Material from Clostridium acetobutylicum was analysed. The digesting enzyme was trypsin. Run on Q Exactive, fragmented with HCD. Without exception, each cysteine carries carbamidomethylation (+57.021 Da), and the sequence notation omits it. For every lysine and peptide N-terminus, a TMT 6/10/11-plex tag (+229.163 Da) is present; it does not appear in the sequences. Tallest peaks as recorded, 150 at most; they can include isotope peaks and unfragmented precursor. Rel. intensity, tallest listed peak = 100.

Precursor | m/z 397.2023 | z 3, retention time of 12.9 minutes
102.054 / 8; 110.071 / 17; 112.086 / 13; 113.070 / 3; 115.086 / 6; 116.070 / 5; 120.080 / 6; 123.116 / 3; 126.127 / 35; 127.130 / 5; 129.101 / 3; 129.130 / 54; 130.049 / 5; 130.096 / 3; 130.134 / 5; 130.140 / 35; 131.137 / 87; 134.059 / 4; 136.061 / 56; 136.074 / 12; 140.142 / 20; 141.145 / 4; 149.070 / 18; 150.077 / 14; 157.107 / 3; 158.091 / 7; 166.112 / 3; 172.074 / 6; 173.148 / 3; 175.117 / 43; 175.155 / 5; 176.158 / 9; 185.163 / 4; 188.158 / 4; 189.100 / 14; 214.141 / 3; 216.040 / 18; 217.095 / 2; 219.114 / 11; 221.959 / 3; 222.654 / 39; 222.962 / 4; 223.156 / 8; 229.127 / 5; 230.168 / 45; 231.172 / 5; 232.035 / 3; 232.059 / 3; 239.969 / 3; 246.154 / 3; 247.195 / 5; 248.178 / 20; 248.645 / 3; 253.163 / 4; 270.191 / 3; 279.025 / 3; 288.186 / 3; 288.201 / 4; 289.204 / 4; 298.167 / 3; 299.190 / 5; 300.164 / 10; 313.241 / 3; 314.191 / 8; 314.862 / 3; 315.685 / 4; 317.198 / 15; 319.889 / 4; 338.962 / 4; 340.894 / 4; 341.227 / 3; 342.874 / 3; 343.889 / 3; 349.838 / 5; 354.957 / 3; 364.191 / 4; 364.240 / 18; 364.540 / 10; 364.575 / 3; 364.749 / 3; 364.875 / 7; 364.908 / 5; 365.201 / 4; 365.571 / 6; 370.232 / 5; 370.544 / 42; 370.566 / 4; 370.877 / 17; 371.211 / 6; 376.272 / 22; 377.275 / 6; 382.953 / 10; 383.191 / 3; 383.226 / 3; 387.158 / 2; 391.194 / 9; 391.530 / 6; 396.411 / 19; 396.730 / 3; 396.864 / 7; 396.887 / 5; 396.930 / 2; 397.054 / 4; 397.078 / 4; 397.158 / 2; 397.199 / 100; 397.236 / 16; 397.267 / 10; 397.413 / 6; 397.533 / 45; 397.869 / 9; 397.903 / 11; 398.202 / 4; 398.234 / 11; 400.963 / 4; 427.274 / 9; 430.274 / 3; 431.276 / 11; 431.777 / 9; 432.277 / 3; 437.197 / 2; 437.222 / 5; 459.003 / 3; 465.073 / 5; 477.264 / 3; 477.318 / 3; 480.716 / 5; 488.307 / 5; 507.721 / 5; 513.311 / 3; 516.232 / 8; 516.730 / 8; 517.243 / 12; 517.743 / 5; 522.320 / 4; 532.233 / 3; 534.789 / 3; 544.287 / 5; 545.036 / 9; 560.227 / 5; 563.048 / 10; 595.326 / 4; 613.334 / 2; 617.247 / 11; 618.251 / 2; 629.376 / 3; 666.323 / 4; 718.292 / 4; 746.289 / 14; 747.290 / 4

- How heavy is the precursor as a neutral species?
  1188.585 Da [(m/z − 1.00728) × 3].

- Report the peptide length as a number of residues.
  It has 7 residues.

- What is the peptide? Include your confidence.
  * SY(ph)GELRR 98%

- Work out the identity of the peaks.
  {"102.054": "E immonium", "112.086": "R-NH3 immonium", "126.127": "reporter ion", "127.130": "reporter ion", "129.130": "reporter ion", "130.134": "reporter ion", "130.140": "reporter ion", "131.137": "reporter ion", "136.074": "Y immonium", "157.107": "y1-H2O", "158.091": "y1-NH3", "166.112": "y2^2", "175.117": "y1", "214.141": "y3-NH3^2", "216.040": "Y(ph) immonium", "222.654": "y3^2", "223.156": "y3^2+i", "230.168": "tag ion", "231.172": "tag ion+i", "289.204": "a1", "314.191": "y2-NH3", "315.685": "y5^2", "317.198": "b1", "364.540": "precursor-H3PO4^3", "364.875": "precursor-H3PO4^3+i", "391.194": "precursor-H2O^3", "391.530": "precursor-H2O^3+i", "397.199": "precursor^3", "427.274": "y3-NH3", "437.197": "y6^2", "532.233": "a2", "560.227": "b2", "613.334": "y5-NH3", "617.247": "b3", "618.251": "b3+i", "718.292": "a4", "746.289": "b4", "747.290": "b4+i"}

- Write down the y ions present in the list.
  y1, y2, y3, y5 and y6.

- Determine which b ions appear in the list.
  b1, b2, b3 and b4.